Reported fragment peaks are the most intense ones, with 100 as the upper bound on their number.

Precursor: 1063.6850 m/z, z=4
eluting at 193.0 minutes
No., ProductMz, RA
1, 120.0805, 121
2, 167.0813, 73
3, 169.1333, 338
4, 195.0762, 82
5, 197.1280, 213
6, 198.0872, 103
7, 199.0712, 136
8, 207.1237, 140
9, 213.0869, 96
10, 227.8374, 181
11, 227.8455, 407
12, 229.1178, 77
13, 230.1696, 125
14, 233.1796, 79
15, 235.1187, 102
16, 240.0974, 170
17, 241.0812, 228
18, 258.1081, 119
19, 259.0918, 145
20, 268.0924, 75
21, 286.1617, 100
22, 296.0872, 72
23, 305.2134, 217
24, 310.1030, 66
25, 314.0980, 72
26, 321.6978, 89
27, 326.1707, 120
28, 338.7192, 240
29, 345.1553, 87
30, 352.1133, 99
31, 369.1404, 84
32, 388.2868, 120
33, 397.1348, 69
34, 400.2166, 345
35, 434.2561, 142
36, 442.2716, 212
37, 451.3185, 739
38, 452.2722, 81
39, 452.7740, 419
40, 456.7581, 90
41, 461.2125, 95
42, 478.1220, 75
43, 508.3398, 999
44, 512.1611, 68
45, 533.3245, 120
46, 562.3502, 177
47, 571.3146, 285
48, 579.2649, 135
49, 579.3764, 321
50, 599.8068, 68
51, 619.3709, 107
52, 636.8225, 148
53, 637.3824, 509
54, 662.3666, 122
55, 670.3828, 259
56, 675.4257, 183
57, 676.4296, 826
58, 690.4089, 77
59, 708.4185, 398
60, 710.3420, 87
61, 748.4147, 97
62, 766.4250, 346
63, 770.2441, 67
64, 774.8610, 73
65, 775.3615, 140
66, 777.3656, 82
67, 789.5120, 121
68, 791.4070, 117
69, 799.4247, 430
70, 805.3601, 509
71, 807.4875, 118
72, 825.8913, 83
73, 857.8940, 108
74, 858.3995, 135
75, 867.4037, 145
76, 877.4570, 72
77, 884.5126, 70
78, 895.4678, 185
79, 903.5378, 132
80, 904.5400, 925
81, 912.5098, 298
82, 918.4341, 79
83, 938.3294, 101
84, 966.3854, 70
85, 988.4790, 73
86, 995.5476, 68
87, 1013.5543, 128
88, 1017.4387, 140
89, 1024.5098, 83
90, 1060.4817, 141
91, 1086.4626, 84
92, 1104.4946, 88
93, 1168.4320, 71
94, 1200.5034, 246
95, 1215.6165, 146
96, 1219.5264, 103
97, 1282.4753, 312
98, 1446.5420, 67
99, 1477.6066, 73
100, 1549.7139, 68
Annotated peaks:
y1 +K(+304.21)	451.3185
y2 +G	508.3398
y3 +E	637.3824
y4 +E	766.4250
y5 +E	895.4678
y6 +E	1024.5098
b1 +(+304.21)-H	442.2716
b2 +E	571.3146
b2 2+	286.1617
b3 +V	670.3828
b4 +E	799.4247
b4 2+	400.2166
b5 +I	912.5098
b5 2+	456.7581
b6 +T	1013.5543
b8 +SD	1215.6165
b9 2+ +G	636.8225
b10 2+ +M(+15.99)	710.3420
b11 2+ +E	774.8610
y3-H2O	619.3709
y4-H2O	748.4147
y5-H2O	877.4570
b6-H2O	995.5476
a5	884.5126
imm(F)	120.0805
intact tag	305.2134
First choice: (+304.21)-HEVEITSDGM(+15.99)ETTFIDS(+79.97)VEDS(+79.97)ES(+79.97)EEEEEGK(+304.21)
Probability correct: 15%
Alternatives: (+304.21)-HEVEITSDGM(+15.99)ETT(+79.97)FIDS(+79.97)VEDS(+79.97)ESEEEEEGK(+304.21), 15%; (+304.21)-HEVEITSDGM(+15.99)ET(+79.97)T(+79.97)FIDS(+79.97)VEDSESEEEEEGK(+304.21), 10%; (+304.21)-HEVEITSDGM(+15.99)ET(+79.97)TFIDS(+79.97)VEDS(+79.97)ESEEEEEGK(+304.21), 10%; another sequence or form, 50%
The fragments leave the site open.

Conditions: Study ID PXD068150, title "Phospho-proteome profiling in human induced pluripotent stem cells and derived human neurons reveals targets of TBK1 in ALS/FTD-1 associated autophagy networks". The material is from Homo sapiens. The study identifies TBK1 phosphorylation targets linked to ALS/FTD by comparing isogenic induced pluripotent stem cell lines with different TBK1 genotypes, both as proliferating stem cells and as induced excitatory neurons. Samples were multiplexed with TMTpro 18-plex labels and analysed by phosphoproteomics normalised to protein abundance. The protease used was trypsin. For these spectra the fragmentation method was HCD.